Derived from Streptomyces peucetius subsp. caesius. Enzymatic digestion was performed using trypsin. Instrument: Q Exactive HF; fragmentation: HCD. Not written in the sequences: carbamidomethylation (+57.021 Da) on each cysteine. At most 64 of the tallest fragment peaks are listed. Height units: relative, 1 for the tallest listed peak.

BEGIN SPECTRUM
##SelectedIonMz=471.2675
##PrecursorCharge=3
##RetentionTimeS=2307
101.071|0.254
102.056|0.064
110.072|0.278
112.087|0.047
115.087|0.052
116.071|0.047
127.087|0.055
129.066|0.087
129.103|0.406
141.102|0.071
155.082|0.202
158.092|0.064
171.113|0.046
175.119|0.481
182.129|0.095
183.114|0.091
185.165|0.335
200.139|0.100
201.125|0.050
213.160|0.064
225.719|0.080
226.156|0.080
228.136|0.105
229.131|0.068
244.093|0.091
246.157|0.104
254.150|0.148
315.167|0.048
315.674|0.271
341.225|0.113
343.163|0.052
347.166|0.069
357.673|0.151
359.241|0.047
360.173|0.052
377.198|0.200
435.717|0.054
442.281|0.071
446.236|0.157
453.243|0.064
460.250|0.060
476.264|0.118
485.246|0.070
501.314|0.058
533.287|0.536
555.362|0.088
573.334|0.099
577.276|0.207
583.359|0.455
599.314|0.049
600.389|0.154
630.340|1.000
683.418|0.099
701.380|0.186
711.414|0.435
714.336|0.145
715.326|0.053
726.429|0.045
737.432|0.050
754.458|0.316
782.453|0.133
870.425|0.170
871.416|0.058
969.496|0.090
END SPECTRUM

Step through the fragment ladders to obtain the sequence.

The precursor, m/z 471.2675 with charge state 3+, has neutral mass 1410.781 Da.

y series (read from the C-terminus; start 19.018, water plus a proton):
y1 175.119: +156.101 = R
y2 246.157: +71.038 = A
y3 377.198: +131.041 = M
y4 476.264: +99.066 = V
y5 533.287: +57.023 = G
y6 630.340: +97.053 = P
y7 701.380: +71.040 = A
Difference between MH+ and the last y ion: 710.41 = a gap, not read here

Take a proton (1.007) as the start and read the b series from the N-terminus:
b(n) 583.359: +582.352 = a gap, not read here
b(n) 711.414: +128.055 = Q
b(n) 782.453: +71.039 = A

From these steps alone: [582.352 Da]QAPGVMAR.

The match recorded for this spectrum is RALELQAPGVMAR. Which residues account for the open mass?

582.352: RALEL, 582.349 by calculation
Its calculated mass is 1410.777 Da, and the precursor gives 1410.781.

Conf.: high, 99%
Matched peaks:
175.119: y(1)
246.157: y(2)
377.198: y(3)
476.264: y(4)
533.287: y(5)
630.340: y(6)
315.674: y(6)^2
701.380: y(7)
583.359: b(5)
711.414: b(6)
782.453: b(7)
158.092: y(1)-17
229.131: y(2)-17
360.173: y(3)-17
453.243: b(4)-17
460.250: b(9)-17^2
555.362: a(5)
683.418: a(6)
754.458: a(7)
127.087: internal-PG-28
155.082: internal-PG
254.150: internal-PGV
101.071: imm(Q)
102.056: imm(E)
112.087: imm(R-17)